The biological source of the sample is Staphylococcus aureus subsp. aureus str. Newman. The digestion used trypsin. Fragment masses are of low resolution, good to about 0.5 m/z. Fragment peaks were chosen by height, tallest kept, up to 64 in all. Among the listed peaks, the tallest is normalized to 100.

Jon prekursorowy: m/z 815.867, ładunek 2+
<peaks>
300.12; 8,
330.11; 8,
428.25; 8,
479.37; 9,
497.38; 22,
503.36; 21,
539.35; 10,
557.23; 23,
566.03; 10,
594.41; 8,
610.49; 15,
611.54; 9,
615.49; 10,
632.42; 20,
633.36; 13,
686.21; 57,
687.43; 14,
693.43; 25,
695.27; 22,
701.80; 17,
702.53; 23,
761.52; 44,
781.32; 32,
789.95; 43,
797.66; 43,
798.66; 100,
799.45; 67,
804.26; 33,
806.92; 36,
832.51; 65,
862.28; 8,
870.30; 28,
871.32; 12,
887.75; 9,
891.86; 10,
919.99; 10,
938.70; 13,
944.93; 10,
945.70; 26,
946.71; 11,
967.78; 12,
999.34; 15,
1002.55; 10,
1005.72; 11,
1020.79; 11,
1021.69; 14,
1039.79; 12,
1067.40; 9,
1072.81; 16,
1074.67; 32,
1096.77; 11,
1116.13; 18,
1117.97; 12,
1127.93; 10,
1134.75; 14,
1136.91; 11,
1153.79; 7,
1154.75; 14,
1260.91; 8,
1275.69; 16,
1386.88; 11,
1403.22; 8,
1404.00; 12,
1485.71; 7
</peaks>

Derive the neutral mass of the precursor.
Take the m/z, subtract 1.00728, multiply what remains by 2, and you get 1629.719 Da.

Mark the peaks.
  428.25 b4
  503.36 y4
  539.35 b5-H2O
  557.23 b5
  632.42 y5
  686.21 b6
  695.27 y12++
  761.52 y6
  781.32 b7-H2O
  806.92 prec-H2O++
  832.51 y7
  870.30 b8
  871.32 b8 13C
  945.70 y8
  946.71 y8 13C
  999.34 b9
  1074.67 y9
  1260.91 y11

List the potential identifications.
{"[Gln->pyro-Glu]-QMQGEEIAEEDLQK": 0.99}

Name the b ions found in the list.
b4, b5, b6, b8 and b9.

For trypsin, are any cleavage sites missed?
Missed sites: 0.

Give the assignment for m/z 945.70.
At m/z 945.70 the ion is y8, which denotes the last 8 residues (IAEEDLQK), charge 1+.